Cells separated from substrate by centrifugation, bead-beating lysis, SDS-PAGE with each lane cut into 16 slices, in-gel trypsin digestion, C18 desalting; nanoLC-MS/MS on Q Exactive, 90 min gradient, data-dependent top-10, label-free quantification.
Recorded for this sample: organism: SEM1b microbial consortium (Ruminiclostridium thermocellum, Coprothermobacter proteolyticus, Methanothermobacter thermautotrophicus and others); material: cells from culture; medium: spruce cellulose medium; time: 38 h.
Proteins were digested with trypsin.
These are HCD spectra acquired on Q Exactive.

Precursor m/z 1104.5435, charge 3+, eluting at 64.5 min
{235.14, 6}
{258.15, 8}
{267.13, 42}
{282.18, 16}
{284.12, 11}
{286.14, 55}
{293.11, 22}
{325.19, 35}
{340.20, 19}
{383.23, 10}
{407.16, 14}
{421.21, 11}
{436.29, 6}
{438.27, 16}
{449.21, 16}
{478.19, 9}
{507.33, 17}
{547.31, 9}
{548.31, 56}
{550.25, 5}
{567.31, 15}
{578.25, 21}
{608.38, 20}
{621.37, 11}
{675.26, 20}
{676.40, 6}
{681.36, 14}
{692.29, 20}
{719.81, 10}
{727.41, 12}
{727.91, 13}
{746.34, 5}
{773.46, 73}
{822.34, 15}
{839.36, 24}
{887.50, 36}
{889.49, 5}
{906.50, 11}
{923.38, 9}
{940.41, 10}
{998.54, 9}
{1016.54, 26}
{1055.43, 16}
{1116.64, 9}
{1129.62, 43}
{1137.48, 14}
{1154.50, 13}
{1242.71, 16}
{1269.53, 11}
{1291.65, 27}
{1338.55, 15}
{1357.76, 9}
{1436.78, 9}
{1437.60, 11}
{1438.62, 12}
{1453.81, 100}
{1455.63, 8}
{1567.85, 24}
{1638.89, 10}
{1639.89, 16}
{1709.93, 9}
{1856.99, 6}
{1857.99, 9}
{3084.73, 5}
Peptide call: ADVYENFTDVDSVFAANPNIIENPKPIATF (prob. 0.99)
Calculated mass: 3310.6034 Da
Mass error: +1.6 ppm
Backbone bonds with an ion: 22 of 29
Protein: Aspartokinase (Cthe_1375, A3DF78)
Location: 212-241
Specificity: one end was not made by the enzyme
Annotation: 267.13 y2; 548.31 y5; 676.40 y6; 773.46 y7; 887.50 y8; 1016.54 y9; 1129.62 y10; 1242.71 y11; 1453.81 y13; 727.41 y13^2+; 1567.85 y14; 1638.89 y15; 1709.93 y16; 1856.99 y17; 286.14 b3; 449.21 b4; 578.25 b5; 692.29 b6; 839.36 b7; 940.41 b8; 1055.43 b9; 1154.50 b10; 1269.53 b11; 1455.63 b13; 998.54 y9-H2O; 1436.78 y13-NH3; 675.26 b6-NH3; 822.34 b7-NH3; 923.38 b8-NH3; 1137.48 b10-NH3; 1338.55 b12-H2O; 1437.60 b13-H2O; 1438.62 b13-NH3; 258.15 a3; 421.21 a4; 550.25 a5; 282.18 internal-PIA; 293.11 internal-YE; 325.19 internal-PNI; 340.20 internal-NPK; 383.23 internal-PIAT; 407.16 internal-YEN; 436.29 internal-PKPI; 438.27 internal-PNII; 478.19 internal-NFTD; 507.33 internal-PKPIA; 567.31 internal-PNIIE; 608.38 internal-PKPIAT; 681.36 internal-PNIIEN; 727.91 y13^2+ iso1; 1639.89 y15 iso1; 1857.99 y17 iso1